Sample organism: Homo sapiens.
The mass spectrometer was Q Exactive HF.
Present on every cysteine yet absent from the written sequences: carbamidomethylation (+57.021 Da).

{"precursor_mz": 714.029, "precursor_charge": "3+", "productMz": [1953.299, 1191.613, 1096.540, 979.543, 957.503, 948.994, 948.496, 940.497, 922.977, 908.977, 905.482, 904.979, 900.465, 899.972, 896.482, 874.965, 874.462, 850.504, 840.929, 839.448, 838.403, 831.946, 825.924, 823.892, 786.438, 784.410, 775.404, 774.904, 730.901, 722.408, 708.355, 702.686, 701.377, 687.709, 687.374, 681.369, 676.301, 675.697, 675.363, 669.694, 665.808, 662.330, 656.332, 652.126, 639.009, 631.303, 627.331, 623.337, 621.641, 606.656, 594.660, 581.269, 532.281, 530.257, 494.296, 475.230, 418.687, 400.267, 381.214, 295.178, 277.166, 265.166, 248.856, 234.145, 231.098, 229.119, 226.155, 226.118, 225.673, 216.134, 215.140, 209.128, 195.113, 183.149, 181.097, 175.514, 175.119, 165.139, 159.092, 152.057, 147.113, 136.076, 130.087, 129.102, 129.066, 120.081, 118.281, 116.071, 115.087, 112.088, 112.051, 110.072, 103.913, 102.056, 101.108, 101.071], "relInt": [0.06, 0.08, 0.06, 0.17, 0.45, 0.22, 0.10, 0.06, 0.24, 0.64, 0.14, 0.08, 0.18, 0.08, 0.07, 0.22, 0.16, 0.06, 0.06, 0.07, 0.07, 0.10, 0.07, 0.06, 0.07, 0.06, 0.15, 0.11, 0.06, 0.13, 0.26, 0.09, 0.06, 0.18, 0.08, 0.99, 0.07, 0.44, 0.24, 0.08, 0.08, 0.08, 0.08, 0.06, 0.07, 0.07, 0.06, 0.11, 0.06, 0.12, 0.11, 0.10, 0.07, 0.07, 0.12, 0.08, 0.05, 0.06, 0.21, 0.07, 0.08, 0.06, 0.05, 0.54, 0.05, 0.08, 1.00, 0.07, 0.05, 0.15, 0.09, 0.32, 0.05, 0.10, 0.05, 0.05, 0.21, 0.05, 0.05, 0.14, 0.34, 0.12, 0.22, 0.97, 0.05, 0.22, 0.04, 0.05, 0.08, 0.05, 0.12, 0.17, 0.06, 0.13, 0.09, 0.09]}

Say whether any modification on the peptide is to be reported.
Yes, as follows: phosphorylation on S3.

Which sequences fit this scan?
KPS(+79.97)ASERLPDEKVELFSK
P(correct): 95%
Close rivals: none

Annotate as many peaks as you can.
  101.108 a1
  102.056 immonium E
  112.088 immonium R-17
  120.081 immonium F
  129.102 y1-18
  130.087 y1-17
  147.113 y1
  209.128 b2-17
  216.134 y2-18
  226.155 b2
  229.119 internal VE
  234.145 y2
  295.178 b3-98
  381.214 y3
  418.687 b7^2
  475.230 b8^2
  494.296 y4
  532.281 b10-98^2
  581.269 b10^2
  623.337 y5
  681.369 p-98^3
  708.355 p-17^3
  722.408 y6
  774.904 b14-98^2
  775.404 b14-98^2+i
  823.892 b14^2
  850.504 y7
  874.462 y15^2
  874.965 y15^2+i
  904.979 b16-98^2
  905.482 b16-98^2+i
  908.977 y16-98^2
  957.503 y17-98^2
  979.543 y8

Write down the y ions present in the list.
y1, y2, y3, y4, y5, y6, y7, y8 and y15.

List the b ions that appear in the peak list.
b2, b7, b8, b10 and b14.